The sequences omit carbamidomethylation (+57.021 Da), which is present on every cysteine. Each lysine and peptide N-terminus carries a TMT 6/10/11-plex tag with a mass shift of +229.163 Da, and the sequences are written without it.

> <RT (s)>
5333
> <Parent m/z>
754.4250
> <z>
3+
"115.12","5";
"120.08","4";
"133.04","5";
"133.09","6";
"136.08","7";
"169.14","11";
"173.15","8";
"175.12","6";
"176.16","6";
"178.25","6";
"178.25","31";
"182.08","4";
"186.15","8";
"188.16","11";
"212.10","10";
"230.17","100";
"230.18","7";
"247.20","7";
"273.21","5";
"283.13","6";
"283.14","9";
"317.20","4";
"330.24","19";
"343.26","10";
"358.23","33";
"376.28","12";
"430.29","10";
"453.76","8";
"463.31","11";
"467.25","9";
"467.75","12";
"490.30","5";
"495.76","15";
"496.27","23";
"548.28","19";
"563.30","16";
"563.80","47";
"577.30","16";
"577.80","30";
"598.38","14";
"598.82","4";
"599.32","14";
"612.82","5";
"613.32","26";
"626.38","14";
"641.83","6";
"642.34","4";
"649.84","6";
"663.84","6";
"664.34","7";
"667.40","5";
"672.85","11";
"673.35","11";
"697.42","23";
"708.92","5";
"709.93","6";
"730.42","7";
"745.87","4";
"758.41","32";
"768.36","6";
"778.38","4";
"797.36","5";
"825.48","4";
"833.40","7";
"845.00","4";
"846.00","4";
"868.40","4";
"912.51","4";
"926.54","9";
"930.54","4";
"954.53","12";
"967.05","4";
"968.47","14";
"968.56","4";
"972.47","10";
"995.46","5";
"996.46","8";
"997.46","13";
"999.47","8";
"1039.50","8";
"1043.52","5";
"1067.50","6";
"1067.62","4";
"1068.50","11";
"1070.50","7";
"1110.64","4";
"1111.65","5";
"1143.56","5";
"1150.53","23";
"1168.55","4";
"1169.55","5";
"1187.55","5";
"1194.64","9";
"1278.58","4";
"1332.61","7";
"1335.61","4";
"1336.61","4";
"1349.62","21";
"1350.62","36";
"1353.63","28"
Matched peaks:
376.28	y1
463.31	y2
626.38	y3
697.42	y4
825.48	y5
912.51	y6
1194.64	y9
343.26	b1
430.29	b2
598.38	b4
758.41	b5
954.53	b7
1067.62	b8
730.42	a5
926.54	a7
133.04	immonium C(cam)
136.08	immonium Y
230.17	cleaved tag
Best match: ISPACPVIPNASQAYSK (fairly high, 90%)
Molecular formula: C95[13C]8H167N23[15N]2O29S
Calculated mass: 2260.2291 Da
Error: +10.6 ppm
Explained intensity: 26%
Backbone bonds with an ion: 12 of 16
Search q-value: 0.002
Protein: Radical SAM domain protein (Dhaf_4178, B8FTU4)
Residues: 172-188
Species: Desulfitobacterium hafniense
Residues whose order the peaks leave open: P3-A4, P6-V7, P9-A11

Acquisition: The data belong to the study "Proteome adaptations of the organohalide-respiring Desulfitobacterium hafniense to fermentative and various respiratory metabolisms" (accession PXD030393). Sample source (organism): Desulfitobacterium hafniense DCB-2. Conditions of this sample: strain: DCB-2; material: cells; extract: OFF-Gel peptide fraction; fraction: 12. Protease for the digest: trypsin. The fragmentation method was HCD, and the measurements were made on Orbitrap Fusion Lumos.